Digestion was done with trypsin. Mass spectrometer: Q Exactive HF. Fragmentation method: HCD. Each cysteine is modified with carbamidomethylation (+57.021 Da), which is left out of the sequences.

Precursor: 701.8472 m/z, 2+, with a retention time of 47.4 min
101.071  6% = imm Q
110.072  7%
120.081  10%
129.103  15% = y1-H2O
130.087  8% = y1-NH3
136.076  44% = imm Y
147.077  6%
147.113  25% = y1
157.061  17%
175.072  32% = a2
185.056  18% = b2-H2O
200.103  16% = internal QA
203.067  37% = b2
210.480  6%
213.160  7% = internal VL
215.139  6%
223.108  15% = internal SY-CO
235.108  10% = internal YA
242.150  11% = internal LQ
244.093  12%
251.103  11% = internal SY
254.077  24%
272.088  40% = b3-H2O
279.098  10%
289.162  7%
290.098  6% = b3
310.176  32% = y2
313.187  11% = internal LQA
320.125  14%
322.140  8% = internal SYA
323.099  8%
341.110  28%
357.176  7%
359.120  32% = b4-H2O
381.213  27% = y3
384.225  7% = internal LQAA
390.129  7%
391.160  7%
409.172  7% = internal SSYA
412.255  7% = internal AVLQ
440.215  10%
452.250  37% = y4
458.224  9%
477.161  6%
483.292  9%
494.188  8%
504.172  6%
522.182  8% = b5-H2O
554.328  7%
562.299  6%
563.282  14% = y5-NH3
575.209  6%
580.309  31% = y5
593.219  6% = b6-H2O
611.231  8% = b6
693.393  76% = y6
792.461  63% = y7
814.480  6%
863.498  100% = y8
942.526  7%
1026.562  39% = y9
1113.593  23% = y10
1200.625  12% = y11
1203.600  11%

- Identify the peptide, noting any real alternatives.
  DSSSYAVLQAAYK 99%

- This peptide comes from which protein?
  Major antigen-like (LOC116302485, A0A6P8ILG1, Actinia tenebrosa), residues 2537 to 2549.

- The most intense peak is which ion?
  Peak m/z 863.498 -> y8: the last 8 residues (AVLQAAYK), charge 1+.

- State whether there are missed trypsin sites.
  Missed sites: 0.

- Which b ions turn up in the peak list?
  b2, b3 and b6.